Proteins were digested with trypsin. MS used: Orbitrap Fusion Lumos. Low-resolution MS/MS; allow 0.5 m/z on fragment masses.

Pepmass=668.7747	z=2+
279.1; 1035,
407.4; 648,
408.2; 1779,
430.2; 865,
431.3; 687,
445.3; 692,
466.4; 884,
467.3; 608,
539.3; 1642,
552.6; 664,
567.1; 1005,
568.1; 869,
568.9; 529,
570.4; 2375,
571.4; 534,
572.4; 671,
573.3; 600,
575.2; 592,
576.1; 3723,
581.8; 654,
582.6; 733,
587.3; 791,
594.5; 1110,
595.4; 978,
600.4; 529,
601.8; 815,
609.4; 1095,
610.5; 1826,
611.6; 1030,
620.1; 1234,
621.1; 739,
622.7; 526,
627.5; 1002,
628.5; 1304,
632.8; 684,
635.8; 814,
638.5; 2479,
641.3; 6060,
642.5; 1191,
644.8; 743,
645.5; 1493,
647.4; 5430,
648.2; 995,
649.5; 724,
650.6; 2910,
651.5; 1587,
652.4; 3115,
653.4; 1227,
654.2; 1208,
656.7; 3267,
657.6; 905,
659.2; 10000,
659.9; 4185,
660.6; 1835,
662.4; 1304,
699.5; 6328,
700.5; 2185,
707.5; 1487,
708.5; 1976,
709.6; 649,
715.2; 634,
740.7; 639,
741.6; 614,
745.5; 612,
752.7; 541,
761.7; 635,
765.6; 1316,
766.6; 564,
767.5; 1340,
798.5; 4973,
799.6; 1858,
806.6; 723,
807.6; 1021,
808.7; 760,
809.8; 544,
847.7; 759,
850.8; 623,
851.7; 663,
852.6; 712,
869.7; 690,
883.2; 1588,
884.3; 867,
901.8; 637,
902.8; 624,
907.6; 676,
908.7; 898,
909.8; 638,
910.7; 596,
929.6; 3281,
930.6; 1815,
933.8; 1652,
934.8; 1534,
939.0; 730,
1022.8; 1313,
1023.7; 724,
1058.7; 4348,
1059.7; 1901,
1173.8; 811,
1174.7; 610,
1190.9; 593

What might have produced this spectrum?
YDEMVEYMEK (prob. 99%)

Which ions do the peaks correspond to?
279.1 [b2] | 407.4 [y3] | 408.2 [b3] | 539.3 [b4] | 570.4 [y4] | 571.4 [y4 13C] | 638.5 [b5] | 659.9 [precursor-H2O^2] | 699.5 [y5] | 700.5 [y5 13C] | 767.5 [b6] | 798.5 [y6] | 799.6 [y6 13C] | 929.6 [y7] | 1058.7 [y8] | 1059.7 [y8 13C]

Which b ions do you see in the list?
b2, b3, b4, b5 and b6.